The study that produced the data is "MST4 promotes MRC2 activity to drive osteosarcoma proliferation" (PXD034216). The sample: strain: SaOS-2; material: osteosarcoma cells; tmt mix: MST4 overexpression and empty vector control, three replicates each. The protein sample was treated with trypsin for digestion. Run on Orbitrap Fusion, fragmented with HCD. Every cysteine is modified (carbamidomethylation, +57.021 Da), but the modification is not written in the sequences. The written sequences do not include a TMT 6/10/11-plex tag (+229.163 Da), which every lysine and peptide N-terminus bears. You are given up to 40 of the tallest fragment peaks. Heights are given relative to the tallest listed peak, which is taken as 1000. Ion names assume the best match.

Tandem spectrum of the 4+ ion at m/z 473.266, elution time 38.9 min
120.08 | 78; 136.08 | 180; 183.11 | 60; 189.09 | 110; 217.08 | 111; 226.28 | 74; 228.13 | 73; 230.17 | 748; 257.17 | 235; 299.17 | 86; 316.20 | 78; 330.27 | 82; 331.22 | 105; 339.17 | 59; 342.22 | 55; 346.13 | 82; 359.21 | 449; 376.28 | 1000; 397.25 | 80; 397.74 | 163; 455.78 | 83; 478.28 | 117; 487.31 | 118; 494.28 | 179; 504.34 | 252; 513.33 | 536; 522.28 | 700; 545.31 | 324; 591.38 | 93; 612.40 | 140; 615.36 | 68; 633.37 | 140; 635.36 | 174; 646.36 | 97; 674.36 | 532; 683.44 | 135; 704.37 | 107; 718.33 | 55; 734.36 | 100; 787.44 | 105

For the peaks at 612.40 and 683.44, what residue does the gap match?
With a residue mass of 71.04, alanine (A) matches the gap of 71.04.

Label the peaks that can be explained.
ion	m/z
y1	376.28
intact tag	230.17
b2	522.28
y2	513.33
b1	359.21
y2^2	257.17
immonium Y	136.08
a2	494.28
b3	635.36
y5-NH3^2	397.74
y3	612.40
y4	683.44
internal SE	217.08
internal SE-CO	189.09
a1	331.22
internal VQA	299.17
y6^2	455.78
internal SEE	346.13
internal VQ	228.13
y4^2	342.22

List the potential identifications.
EYLSEEVQAVHK
Assignment confidence: confident

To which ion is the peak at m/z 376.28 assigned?
At m/z 376.28: y1, corresponding to the last residue (K), charge 1+.